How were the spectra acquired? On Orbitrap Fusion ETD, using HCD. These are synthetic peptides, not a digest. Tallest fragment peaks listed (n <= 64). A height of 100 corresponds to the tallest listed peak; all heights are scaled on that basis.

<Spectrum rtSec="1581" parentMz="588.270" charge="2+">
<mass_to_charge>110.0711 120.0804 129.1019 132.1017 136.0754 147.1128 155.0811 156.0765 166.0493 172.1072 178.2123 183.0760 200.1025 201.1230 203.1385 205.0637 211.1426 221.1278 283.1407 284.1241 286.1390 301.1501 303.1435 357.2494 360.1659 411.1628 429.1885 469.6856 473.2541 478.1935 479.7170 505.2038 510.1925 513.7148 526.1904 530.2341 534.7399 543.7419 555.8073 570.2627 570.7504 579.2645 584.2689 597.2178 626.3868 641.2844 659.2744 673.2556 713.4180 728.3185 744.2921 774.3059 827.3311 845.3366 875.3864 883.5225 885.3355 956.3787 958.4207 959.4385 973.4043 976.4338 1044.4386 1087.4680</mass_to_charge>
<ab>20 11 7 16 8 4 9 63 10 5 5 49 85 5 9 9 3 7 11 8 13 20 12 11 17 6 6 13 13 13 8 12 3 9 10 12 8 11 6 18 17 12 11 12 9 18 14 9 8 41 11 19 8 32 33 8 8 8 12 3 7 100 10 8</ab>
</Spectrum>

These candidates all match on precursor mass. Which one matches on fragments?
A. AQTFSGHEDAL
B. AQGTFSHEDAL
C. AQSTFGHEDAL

Option A. Looking at matched b and y ions, we get 11 for A, 7 for B and 8 for C.

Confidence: confident, 99%
Matched peaks:
110.0711 → imm H
120.0804 → imm F
132.1017 → y(1)
172.1072 → a(2)
183.0760 → b(2)-17
200.1025 → b(2)
203.1385 → y(2)
283.1407 → b(3)-18
284.1241 → b(3)-17
301.1501 → b(3)
411.1628 → int(SGHE)
429.1885 → int(FSGH)
478.1935 → b(9)-18(2+)
479.7170 → y(9)-18(2+)
513.7148 → b(10)-18(2+)
543.7419 → y(10)-18(2+)
579.2645 → precursor-18(2+)
584.2689 → y(5)
641.2844 → y(6)
728.3185 → y(7)
875.3864 → y(8)
956.3787 → b(9)-17
958.4207 → y(9)-18
959.4385 → y(9)-18 isotope
973.4043 → b(9)
976.4338 → y(9)
1044.4386 → b(10)
1087.4680 → y(10)-17